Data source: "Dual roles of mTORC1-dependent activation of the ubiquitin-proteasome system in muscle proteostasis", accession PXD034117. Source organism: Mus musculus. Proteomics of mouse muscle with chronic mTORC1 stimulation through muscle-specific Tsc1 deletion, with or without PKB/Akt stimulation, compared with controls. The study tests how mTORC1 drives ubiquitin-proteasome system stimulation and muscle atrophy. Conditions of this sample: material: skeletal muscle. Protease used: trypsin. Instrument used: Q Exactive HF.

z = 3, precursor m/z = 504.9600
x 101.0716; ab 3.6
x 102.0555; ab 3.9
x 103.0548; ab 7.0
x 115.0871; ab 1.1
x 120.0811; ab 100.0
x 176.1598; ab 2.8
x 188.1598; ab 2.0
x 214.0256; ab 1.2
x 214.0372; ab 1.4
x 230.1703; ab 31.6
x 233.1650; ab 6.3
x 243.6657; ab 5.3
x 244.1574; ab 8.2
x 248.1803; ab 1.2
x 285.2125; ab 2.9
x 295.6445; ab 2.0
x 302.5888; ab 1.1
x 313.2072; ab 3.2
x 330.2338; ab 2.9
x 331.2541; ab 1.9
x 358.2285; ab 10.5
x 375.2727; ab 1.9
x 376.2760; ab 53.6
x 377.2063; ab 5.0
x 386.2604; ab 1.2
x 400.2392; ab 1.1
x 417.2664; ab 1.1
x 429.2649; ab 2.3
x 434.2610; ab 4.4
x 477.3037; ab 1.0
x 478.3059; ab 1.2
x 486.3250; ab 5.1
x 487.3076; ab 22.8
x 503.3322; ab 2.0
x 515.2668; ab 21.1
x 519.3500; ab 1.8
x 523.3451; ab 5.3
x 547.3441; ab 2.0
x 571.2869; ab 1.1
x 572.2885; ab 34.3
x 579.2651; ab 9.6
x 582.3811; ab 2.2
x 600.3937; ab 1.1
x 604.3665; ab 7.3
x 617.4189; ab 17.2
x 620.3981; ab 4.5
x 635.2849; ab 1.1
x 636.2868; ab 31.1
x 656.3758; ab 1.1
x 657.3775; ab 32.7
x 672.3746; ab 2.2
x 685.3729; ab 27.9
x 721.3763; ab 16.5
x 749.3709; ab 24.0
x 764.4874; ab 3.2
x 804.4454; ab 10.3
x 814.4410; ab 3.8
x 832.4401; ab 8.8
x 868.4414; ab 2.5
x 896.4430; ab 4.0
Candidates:
* [TMT6plex]-M[Oxidation]SDGLFLQK[TMT6plex]	90%
PTMs: a TMT 6/10/11-plex tag on the N-terminus, oxidation on M1 and a TMT 6/10/11-plex tag on K9
Elemental formula: C62[13C]8H115N13[15N]2O19S
Calculated mass: 1511.8423 Da
Mass error: +10.4 ppm
Share of listed intensity explained: 75%
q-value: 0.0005
Protein's organism: Mus musculus
Marked peaks: {"120.08": "immonium F", "376.28": "y1", "572.29": "b4-CH4SO", "230.17": "tag ion", "636.29": "b4", "685.37": "b5-CH4SO", "749.37": "b5", "487.31": "y2-NH3", "515.27": "b3-CH4SO", "617.42": "y3", "721.38": "a5", "579.27": "b3", "832.44": "b6-CH4SO", "244.16": "y2-NH3^2", "486.33": "y2-H2O", "377.21": "b1", "896.44": "b6", "101.07": "immonium Q", "764.49": "y4", "868.44": "a6", "400.24": "b2-CH4SO", "600.39": "y3-NH3"}